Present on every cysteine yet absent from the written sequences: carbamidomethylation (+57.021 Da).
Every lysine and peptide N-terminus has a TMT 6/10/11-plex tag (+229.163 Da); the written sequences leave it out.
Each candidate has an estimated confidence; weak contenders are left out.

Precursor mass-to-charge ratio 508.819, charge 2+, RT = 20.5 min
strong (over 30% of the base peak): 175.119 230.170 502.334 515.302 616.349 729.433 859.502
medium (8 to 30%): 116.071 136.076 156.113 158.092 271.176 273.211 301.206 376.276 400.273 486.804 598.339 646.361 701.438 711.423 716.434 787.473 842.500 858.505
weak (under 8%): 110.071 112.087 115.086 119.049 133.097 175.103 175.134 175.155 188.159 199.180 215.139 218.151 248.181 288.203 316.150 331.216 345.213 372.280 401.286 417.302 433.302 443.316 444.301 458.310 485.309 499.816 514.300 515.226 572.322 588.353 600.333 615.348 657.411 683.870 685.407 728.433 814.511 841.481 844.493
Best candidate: AVDTLLR (99%)
Modifications: only the fixed ones
Elemental formula: C42[13C]4H82N11[15N]O13
Calculated monoisotopic mass: 1015.6229 Da
Bonds covered: 6 of 6
From protein: Protein AATF (AATF, Q5ZIM6)
Protein's organism: Gallus gallus
Neutral mass: 1015.623 Da
Order not shown by the fragments: none
Fragment annotation: 112.087 = immonium R-NH3 | 158.092 = y1-NH3 | 175.119 = y1 | 215.139 = int(TL) | 230.170 = intact tag | 271.176 = y2-NH3 | 273.211 = a1 | 288.203 = y2 | 301.206 = b1 | 316.150 = int(VDT) | 372.280 = a2 | 400.273 = b2 | 401.286 = y3 | 485.309 = y4-NH3 | 499.816 = parent-H2O(2+) | 502.334 = y4 | 515.302 = b3 | 588.353 = a4 | 598.339 = b4-H2O | 600.333 = y5-NH3 | 616.349 = b4 | 701.438 = a5 | 711.423 = b5-H2O | 716.434 = y6 | 729.433 = b5

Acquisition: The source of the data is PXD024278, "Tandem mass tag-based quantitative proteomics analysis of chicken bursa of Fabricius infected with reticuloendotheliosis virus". Species: Gallus gallus. Bursa ground in liquid nitrogen, TCA/acetone precipitation, SDS lysis, trypsin digestion, TMT labelling and pooling, high-pH reversed-phase fractionation into 6 fractions; nanoLC (EASY-nLC 1000) Q Exactive Plus DDA. The enzyme used for digestion was trypsin. Instrument and fragmentation method: Q Exactive Plus, HCD.